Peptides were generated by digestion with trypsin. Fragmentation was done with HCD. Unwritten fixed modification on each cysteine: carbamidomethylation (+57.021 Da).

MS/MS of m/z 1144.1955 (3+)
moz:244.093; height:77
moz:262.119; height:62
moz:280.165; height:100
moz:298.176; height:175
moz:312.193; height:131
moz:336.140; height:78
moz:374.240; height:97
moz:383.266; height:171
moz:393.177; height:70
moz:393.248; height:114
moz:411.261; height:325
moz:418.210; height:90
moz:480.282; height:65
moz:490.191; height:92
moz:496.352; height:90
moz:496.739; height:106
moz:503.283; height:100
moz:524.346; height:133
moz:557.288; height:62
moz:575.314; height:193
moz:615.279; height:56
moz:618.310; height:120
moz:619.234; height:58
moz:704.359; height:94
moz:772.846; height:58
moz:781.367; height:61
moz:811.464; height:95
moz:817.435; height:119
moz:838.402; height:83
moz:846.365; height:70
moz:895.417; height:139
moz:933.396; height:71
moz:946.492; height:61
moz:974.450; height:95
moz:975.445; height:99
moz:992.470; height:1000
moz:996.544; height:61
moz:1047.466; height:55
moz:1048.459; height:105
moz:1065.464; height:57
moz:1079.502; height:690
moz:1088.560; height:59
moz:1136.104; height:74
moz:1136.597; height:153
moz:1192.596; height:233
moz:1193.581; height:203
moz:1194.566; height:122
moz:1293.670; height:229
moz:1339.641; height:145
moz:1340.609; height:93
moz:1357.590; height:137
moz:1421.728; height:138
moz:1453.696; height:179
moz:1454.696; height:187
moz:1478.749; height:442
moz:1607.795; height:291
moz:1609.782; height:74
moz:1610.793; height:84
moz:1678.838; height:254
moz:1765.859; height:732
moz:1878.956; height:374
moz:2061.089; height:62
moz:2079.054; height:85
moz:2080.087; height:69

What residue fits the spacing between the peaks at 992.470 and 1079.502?
The gap equals 87.032 and corresponds to serine (S), which has a residue mass of 87.032.

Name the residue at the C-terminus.
Lysine, i.e. K.

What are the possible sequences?
TQYTNTGIDAYEWMFGVNFISPGGYDENLK
Probability correct: 99%

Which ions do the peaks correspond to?
280.17	int. ISP-H2O
298.18	int. ISP
336.14	int. MFG
374.24	y3
393.18	b3
418.21	int. FGVN
490.19	int. PGGYD
496.74	y9++
503.28	y4
618.31	y5
619.23	int. PGGYDE
781.37	y6
838.40	y7
895.42	y8
974.45	y9-H2O
975.45	y9-NH3
992.47	y9
1047.47	b10-H2O
1048.46	b10-NH3
1079.50	y10
1192.60	y11
1357.59	b12
1453.70	y13
1454.70	y13 isotope
1609.78	y15
1610.79	y15 isotope
Probably mixed in: IPTVISAEGQFSLELEGTELR/2 at m/z 1145.11, with b3 312.19, b4 411.26, b5 524.35, y5 575.31, y6 704.36, b10 996.54, y11 1293.67, y12 1421.73, y13 1478.75, y14 1607.80, y15 1678.84, y16 1765.86, y17 1878.96, y19 2079.05